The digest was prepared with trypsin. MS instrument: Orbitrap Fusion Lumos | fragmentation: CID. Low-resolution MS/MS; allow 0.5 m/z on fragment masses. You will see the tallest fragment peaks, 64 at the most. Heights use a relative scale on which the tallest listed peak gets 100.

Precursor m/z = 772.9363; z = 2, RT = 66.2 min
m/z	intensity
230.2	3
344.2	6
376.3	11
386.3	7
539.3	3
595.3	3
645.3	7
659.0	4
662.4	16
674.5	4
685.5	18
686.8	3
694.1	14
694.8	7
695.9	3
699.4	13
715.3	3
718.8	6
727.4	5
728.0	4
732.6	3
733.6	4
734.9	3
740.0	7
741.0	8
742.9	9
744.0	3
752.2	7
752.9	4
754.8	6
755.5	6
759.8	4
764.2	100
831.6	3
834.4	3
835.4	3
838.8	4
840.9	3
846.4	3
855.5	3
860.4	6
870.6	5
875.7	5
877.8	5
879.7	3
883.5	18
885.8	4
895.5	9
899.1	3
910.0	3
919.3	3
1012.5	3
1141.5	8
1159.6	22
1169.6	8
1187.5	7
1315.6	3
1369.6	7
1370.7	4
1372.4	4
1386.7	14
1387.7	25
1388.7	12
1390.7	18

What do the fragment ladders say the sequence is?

Precursor m/z 772.9363, charge 2+, neutral mass 1543.858 Da.

y-ion ladder, read starting at the C-terminus, from H2O plus a proton (19.018):
y1 376.3: +357.3 = K(+229.16)
y2 539.3: +163.0 = Y
y3 699.4: +160.1 = C(+57.02)
y5 883.5: +184.1 = maybe A + L/I, or P + S; order not shown
y6 1012.5: +129.0 = E
y7 1159.6: +147.1 = F
End of the y ladder to MH+: 385.3 = R with the terminal +229.16

The b ions, taken from the N-terminus, build up from a proton (1.007):
b1 386.3: +385.3 = R with the terminal +229.16
b3 662.4: +276.1 = maybe E + F, or E + M(+15.99), or L/I + Y; order not shown
b5 846.4: +184.0 = maybe A + L/I, or P + S; order not shown
b7 1169.6: +323.2 = maybe C(+57.02) + Y, or H + W; order not shown
Taking water and the last b ion from MH+ leaves 357.3 = K(+229.16)

Combined: (tmt)-RFE<gap 184.0>C(cam)YK(tmt). These steps give only the mass of each gap.

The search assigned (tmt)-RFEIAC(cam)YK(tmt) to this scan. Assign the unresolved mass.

IA weighs 184.121, for the gap of 184.0.
Total: 1543.859 Da calculated, 1543.858 Da from the precursor.

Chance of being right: 0.99
Annotation: {"764.2": "precursor-H2O++", "1159.6": "y7", "883.5": "y5", "662.4": "b3", "699.4": "y3", "376.3": "y1", "1169.6": "b7", "645.3": "b3-NH3", "386.3": "b1", "1012.5": "y6", "846.4": "b5", "539.3": "y2"}